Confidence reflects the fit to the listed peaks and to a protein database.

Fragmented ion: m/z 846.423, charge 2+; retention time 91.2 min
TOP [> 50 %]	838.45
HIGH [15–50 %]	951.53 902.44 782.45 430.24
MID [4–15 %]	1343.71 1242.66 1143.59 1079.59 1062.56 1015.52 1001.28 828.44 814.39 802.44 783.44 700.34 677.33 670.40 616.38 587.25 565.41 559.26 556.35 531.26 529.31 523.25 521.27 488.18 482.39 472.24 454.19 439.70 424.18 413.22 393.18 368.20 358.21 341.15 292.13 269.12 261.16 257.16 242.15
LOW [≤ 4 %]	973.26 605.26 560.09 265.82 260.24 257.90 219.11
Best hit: VGGATYQIPM(+15.99)EVPASR
Estimated probability: 0.90
Matched intensity: 51%
Precursor neutral mass: 1690.831 Da
Stretches of unproven order: V1-Y6, P9-E11, P13-R16
Marked peaks:
368.20: b5-H2O
393.18: int. TYQ
413.22: y4-NH3
430.24: y4
529.31: y5
531.26: b6-H2O
677.33: b7
838.45: y8-CH4SO
902.44: y8
951.53: y9-CH4SO
1015.52: y9
1079.59: y10-CH4SO
1143.59: y10
1242.66: y11-CH4SO

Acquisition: Sample: Chlorobaculum tepidum TLS. Digestion enzyme: trypsin. Peptide fragmentation: HCD.